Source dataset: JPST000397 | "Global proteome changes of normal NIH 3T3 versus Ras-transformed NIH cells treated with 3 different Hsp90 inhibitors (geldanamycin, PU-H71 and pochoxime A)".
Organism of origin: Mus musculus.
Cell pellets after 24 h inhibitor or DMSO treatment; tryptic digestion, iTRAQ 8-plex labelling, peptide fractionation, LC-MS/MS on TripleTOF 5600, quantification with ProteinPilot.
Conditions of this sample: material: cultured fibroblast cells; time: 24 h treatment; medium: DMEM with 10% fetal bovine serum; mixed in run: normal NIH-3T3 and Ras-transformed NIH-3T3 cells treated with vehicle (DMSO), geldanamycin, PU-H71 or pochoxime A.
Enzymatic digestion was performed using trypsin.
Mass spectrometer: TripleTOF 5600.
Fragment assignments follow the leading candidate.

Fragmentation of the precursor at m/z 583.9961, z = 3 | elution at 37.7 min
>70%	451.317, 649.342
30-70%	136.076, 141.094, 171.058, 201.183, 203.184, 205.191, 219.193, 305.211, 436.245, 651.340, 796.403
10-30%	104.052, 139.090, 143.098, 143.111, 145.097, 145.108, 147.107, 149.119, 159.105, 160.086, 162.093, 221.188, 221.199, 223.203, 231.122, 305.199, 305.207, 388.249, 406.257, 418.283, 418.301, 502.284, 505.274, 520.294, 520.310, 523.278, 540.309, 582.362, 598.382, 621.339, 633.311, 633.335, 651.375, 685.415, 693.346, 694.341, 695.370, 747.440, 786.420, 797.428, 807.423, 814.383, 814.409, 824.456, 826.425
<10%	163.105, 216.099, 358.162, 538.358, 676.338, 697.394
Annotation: 451.317 = y(1), 598.382 = y(2), 406.257 = b(1), 520.310 = b(2), 649.342 = b(3), 796.403 = b(4), 824.456 = y(4)-NH3, 502.284 = b(2)-H2O, 621.339 = a(3), 305.211 = whole tag
Leading candidate: (itraq8)-TNEFLENFK(itraq8)
ID confidence: near certain
Calculated monoisotopic mass: 1748.9559 Da
Precursor error: +6.1 ppm
Bonds covered: 6 of 8
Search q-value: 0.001